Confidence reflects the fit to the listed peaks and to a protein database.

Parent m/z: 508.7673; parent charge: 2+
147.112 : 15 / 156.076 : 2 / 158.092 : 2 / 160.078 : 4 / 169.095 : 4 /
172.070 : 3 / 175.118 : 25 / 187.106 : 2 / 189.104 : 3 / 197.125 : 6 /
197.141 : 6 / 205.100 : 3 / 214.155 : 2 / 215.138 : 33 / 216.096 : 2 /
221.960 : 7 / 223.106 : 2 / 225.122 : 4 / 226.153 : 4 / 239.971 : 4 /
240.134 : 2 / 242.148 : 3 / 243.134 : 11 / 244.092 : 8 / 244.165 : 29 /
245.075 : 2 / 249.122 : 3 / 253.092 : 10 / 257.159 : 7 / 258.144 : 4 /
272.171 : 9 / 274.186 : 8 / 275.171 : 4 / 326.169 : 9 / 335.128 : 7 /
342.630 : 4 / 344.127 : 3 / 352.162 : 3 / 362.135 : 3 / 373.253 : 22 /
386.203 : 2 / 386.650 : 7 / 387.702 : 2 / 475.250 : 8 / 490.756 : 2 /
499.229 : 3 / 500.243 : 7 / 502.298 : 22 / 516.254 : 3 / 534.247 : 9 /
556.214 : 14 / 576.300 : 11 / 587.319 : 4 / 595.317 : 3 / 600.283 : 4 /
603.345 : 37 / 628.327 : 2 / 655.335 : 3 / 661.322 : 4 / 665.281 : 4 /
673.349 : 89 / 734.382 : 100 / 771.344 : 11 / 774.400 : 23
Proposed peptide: ELTPTAEQK [99%]
Theoretical neutral mass: 1015.5186 Da | Bonds covered: 6 of 8 | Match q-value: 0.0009 | From protein: E3 SUMO-protein ligase RanBP2 (RANBP2, P49792) | Location: 2637-2645 | Stretches of unproven order: E1-L2, A6-E7
Assignments: 673.349 -> y6 | 215.138 -> a2 | 774.400 -> y7 | 147.112 -> y1 | 576.300 -> y5 | 243.134 -> b2 | 326.169 -> b3-H2O | 475.250 -> y4 | 257.159 -> y2-H2O | 225.122 -> b2-H2O | 258.144 -> y2-NH3 | 275.171 -> y2 | 655.335 -> y6-H2O | 386.203 -> y3-H2O | 387.702 -> y7²⁺

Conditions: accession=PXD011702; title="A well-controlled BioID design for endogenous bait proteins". Biological source: Homo sapiens. Recorded for this sample: strain: HCT116; material: cells; treatment: doxorubicin and biotin; dose: doxorubicin 1 µM; biotin 50 µM; time: 24 h; medium: McCoy's 5A with dialyzed FBS; extract: streptavidin enrichment of biotinylated proteins. The protein sample was treated with trypsin for digestion. Measured on Q Exactive. Where isotope peaks gave a fragment's charge, it was converted to its singly charged m/z.